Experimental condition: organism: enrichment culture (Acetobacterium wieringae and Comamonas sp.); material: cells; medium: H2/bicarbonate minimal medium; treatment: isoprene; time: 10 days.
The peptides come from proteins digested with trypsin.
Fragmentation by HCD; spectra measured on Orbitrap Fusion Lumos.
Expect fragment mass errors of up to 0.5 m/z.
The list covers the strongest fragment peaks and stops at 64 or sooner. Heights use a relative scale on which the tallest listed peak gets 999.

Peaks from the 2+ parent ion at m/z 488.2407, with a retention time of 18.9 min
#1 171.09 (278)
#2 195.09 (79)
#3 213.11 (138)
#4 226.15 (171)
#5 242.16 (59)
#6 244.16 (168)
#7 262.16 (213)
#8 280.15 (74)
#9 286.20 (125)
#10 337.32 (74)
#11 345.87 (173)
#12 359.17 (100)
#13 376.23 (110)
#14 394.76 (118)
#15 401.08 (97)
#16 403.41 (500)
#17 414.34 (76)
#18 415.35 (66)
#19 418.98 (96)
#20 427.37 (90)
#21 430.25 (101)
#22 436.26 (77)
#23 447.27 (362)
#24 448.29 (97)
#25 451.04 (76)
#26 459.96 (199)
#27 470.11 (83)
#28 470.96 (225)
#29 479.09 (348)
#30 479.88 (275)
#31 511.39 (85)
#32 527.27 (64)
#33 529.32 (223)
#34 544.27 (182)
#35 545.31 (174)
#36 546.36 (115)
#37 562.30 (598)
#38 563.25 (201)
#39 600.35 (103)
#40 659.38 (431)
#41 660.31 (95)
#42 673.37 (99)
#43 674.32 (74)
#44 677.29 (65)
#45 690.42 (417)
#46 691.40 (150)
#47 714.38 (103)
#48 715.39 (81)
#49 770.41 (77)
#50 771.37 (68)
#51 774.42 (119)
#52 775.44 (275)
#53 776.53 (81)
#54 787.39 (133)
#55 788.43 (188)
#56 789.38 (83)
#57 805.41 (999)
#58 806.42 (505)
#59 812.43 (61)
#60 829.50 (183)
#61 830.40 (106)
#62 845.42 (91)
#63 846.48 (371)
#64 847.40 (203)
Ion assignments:
262.16 → y(2)
376.23 → y(3)
447.27 → y(4)
562.30 → y(5)
690.42 → y(6)
345.87 → y(6)^2
805.41 → y(7)
403.41 → y(7)^2
459.96 → y(8)^2
171.09 → b(2)
286.20 → b(3)
414.34 → b(4)
529.32 → b(5)
600.35 → b(6)
714.38 → b(7)
829.50 → b(8)
244.16 → y(2)-H2O
359.17 → y(3)-NH3
430.25 → y(4)-NH3
544.27 → y(5)-H2O
673.37 → y(6)-NH3
787.39 → y(7)-H2O
788.43 → y(7)-NH3
511.39 → b(5)-H2O
812.43 → b(8)-NH3
479.09 → precursor-H2O^2
448.29 → y(4) isotope
563.25 → y(5) isotope
691.40 → y(6) isotope
789.38 → y(7)-NH3 isotope
806.42 → y(7) isotope
830.40 → b(8) isotope
Matches:
* GLDKDANDK 0.99
Molecular formula: C39H66N12O17 | Error: -0.0 ppm | Cleavages seen: 8 of 8 | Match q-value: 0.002 | Measured neutral mass: 974.467 Da | Peptide ends: one end was not made by the enzyme